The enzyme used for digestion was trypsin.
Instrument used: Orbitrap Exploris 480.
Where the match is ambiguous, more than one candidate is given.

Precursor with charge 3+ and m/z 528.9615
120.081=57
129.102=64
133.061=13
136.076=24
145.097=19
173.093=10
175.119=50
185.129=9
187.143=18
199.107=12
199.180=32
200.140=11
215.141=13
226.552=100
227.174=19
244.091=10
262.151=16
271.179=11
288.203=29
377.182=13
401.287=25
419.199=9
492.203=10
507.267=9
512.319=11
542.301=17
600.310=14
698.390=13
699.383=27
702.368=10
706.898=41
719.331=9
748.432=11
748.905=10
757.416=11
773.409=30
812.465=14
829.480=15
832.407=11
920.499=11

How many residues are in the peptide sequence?
14 residues.

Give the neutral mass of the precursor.
1583.863 Da, the result of (m/z minus 1.00728) times 3.

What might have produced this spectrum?
ATGVRDVLNEEIIR
Confidence: 99%

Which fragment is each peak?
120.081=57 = ?
129.102=64 = ?
133.061=13 = ?
136.076=24 = ?
145.097=19 = a2
173.093=10 = b2
175.119=50 = y1
185.129=9 = ?
187.143=18 = ?
199.107=12 = ?
199.180=32 = ?
200.140=11 = ?
215.141=13 = ?
226.552=100 = ?
227.174=19 = ?
244.091=10 = ?
262.151=16 = ?
271.179=11 = y2-NH3
288.203=29 = y2
377.182=13 = ?
401.287=25 = y3
419.199=9 = ?
492.203=10 = ?
507.267=9 = ?
512.319=11 = y4-H2O
542.301=17 = ?
600.310=14 = b6
698.390=13 = y12-NH3^2+
699.383=27 = b7
702.368=10 = ?
706.898=41 = y12^2+
719.331=9 = ?
748.432=11 = ?
748.905=10 = y13-NH3^2+
757.416=11 = y13^2+
773.409=30 = y6
812.465=14 = b8
829.480=15 = ?
832.407=11 = ?
920.499=11 = ?

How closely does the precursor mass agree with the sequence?
Expected m/z 528.9616; deviation -0.3 ppm.

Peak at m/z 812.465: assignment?
The m/z 812.465 peak is b8, meaning the first 8 residues (ATGVRDVL), charge 1+.

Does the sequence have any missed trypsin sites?
The sequence shows 1: after R5.